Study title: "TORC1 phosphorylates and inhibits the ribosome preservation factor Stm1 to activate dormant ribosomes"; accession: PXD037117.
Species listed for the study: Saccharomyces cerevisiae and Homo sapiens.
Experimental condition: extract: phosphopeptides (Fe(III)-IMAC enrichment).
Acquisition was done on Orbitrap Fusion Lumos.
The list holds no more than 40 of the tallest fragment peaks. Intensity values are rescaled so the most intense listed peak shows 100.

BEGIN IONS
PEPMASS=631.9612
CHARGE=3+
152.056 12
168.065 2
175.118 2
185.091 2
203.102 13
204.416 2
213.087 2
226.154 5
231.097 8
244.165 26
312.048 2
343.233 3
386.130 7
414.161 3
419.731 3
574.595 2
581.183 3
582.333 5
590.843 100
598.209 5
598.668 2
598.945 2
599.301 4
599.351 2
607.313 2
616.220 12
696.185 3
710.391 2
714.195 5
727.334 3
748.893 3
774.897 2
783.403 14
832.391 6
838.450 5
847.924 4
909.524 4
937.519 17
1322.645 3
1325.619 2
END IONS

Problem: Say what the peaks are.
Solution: 203.102 [a2], 213.087 [b2-18], 226.154 [y2-18], 231.097 [b2], 244.165 [y2], 343.233 [y3], 414.161 [b4-98], 582.333 [internal-PRTNI], 590.843 [y10^2], 599.301 [parent-98^3], 599.351 [y5], 616.220 [b6-98], 696.185 [b6-18], 710.391 [internal-PRTNIQ], 714.195 [b6], 727.334 [b13-98^2], 748.893 [y13^2], 783.403 [y14-98^2], 832.391 [y14^2], 847.924 [y15-98^2]

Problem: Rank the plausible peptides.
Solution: TES[Phospho]NSDPRTNIQQVPK (confidence 90%); or TESNS[Phospho]DPRTNIQQVPK (confidence 10%)
The peaks do not settle the modification site.

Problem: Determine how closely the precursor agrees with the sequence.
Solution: Error in ppm: -0.6 (calculated m/z 631.9616).

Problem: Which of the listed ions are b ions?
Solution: b2 and b6.

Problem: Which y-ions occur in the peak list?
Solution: y2, y3, y5, y10, y13 and y14.